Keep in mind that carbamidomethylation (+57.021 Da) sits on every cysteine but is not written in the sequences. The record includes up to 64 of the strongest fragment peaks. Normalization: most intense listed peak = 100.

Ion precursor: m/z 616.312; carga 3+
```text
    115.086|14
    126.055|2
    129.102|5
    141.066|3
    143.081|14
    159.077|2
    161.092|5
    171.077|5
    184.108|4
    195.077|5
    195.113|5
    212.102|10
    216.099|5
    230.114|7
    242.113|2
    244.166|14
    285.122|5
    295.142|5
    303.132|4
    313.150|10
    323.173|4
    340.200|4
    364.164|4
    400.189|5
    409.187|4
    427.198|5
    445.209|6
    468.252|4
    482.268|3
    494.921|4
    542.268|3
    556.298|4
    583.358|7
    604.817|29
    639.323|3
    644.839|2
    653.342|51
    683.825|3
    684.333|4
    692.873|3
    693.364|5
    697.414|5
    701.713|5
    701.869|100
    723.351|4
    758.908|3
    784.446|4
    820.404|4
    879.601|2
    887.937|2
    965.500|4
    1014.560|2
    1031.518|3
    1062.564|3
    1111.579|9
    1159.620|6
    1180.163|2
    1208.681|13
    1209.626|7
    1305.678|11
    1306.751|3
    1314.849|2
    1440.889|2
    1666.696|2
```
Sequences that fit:
- AASTNPPPPETSNPNKPK, secure
Elemental formula: C79H127N23O28
Monoisotopic mass: 1845.9221 Da
Share of listed intensity explained: 69%
Bonds covered: 8 of 17
Taxon: Homo sapiens
Stretches of unproven order: T4-N5, P9-N13, P14-K16, P17-K18
Fragment annotation: {"244.17": "y2", "583.36": "y5", "1111.58": "y10", "556.30": "y10^2", "604.82": "y11^2", "1305.68": "y12", "653.34": "y12^2", "701.87": "y13^2", "143.08": "b2", "230.11": "b3", "445.21": "b5", "129.10": "y1-18", "644.84": "y12-17^2", "692.87": "y13-18^2", "693.36": "y13-17^2", "212.10": "b3-18", "313.15": "b4-18", "427.20": "b5-18", "115.09": "a2", "141.07": "int AS-18", "159.08": "int AS", "195.11": "int PP", "216.10": "int TN", "285.12": "int STN-18", "303.13": "int STN", "340.20": "int PNK"}

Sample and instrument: Sample organism: Homo sapiens. Fragmentation type: HCD.